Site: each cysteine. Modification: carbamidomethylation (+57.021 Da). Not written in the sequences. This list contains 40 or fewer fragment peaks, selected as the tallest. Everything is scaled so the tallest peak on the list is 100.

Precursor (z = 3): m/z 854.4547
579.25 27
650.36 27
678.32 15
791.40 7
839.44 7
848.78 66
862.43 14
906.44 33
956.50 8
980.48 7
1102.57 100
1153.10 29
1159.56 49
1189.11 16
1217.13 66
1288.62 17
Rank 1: KGATGENLLQLLECRLDNVVYR
How sure: 60%
Not ruled out: -
Precursor neutral mass: 2560.342 Da
Fragment assignments: y5 at 650.36; y13 2+ at 839.44; parent-NH3 3+ at 848.78; b17 2+ at 956.50; y18 2+ at 1102.57; y19 2+ at 1153.10; y21 2+ at 1217.13

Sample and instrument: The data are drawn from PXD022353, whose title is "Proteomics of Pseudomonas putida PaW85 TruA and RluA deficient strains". The sample under study is from Pseudomonas putida KT2440. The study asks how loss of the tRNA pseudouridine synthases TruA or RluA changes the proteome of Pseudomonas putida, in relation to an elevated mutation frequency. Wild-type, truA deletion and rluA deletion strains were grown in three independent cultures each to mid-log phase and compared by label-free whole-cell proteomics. Sample conditions: strain: PaW85 (KT2440 isogenic); material: whole cells; genotype: truA deletion; medium: M9 glucose + casamino acids; time: mid-log phase. Protease: trypsin. Note that the instrument was LTQ Orbitrap XL.